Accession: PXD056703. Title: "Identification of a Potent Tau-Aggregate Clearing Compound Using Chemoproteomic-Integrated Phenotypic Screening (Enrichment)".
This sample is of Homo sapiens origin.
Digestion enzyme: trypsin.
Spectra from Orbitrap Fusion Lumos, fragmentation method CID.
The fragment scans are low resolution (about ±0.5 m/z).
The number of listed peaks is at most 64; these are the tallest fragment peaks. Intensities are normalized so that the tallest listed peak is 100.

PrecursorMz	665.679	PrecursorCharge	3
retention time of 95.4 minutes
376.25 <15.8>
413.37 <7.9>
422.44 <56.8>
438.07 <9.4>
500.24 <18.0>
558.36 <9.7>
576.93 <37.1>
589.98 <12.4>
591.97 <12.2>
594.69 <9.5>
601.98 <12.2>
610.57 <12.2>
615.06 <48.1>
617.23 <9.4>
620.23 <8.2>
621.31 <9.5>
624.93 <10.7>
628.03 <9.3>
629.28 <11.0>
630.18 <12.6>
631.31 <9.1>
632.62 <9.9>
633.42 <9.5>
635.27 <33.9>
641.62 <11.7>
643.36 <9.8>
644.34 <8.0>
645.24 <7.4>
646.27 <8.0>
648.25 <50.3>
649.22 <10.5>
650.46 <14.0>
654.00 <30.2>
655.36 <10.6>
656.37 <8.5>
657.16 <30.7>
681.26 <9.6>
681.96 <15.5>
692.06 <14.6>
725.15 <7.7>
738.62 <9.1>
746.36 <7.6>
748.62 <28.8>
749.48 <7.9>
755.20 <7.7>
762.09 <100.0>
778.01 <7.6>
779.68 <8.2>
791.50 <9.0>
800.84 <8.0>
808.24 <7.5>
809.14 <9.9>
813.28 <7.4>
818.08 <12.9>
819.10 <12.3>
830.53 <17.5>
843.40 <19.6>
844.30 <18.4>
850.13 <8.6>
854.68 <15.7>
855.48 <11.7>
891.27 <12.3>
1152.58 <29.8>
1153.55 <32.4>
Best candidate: DVAEAK[+229.1629]PELSLLGDGDH
Probability: 0.99
Elemental formula: C83[13C]4H140N21[15N]O31 | Share of listed intensity explained: 26% | Source protein: Isoamyl acetate-hydrolyzing esterase 1 homolog (IAH1, Q2TAA2) | Observed mass: 1994.015 Da | Residues the ladder does not order: D1-V2, A3-K6, P7-L9, G13-H17
Assignments: 422.44 -> b6(2+), 500.24 -> y5, 576.93 -> y11(2+), 591.97 -> b9(2+), 635.27 -> b10(2+), 692.06 -> b11(2+), 746.36 -> y12-H2O(2+), 748.62 -> b12(2+), 813.28 -> y8, 843.40 -> b6, 891.27 -> y15(2+), 1152.58 -> y11